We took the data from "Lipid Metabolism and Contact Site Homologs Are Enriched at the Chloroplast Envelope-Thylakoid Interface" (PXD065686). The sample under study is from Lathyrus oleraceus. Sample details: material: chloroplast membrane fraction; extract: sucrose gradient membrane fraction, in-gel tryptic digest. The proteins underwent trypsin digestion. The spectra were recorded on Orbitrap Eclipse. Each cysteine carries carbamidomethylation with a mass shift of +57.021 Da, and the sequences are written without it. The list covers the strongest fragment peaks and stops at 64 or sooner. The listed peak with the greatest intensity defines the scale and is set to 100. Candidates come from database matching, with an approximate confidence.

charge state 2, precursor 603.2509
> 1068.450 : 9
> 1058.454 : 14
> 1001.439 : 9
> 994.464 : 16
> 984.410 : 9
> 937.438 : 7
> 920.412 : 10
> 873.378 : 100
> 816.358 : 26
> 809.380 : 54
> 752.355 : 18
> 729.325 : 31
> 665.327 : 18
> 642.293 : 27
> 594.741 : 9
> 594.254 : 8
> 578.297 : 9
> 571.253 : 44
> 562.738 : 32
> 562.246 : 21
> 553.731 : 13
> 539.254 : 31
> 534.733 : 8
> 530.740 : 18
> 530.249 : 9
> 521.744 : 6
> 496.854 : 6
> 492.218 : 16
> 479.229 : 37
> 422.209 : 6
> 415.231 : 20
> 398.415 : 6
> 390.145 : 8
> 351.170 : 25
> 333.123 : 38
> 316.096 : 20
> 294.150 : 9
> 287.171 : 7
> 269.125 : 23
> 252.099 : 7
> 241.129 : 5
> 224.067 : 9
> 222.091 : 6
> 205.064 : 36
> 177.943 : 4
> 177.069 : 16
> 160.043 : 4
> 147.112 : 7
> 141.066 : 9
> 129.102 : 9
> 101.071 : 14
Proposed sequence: M(+15.99)GQGSSYGAGM(+15.99)K (secure)
Modified residues: oxidation on M1 and oxidation on M11
Elemental formula: C47H76N14O19S2
Calculated monoisotopic mass: 1204.4853 Da
Mass error: +1.6 ppm
Bond coverage: 11 of 11
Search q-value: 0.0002
Observed mass: 1204.487 Da
Ions assigned: y1 147.112 | y2 294.150 | y3 351.170 | y4 422.209 | y5 479.229 | y6 642.293 | y7 729.325 | y8 816.358 | y9 873.378 | y10 1001.439 | y11 1058.454 | b2 205.064 | b3 333.123 | b4 390.145 | y1-18 129.102 | y3-64 287.171 | y5-64 415.231 | y6-64 578.297 | y7-64 665.327 | y8-64 752.355 | y9-64 809.380 | y10-64 937.438 | y10-17 984.410 | y10-18^2+ 492.218 | y11-64 994.464 | b2-64 141.066 | b3-64 269.125 | b3-17 316.096 | a2 177.069 | prec-64^2+ 571.253 | prec-17^2+ 594.741 | immonium Q 101.071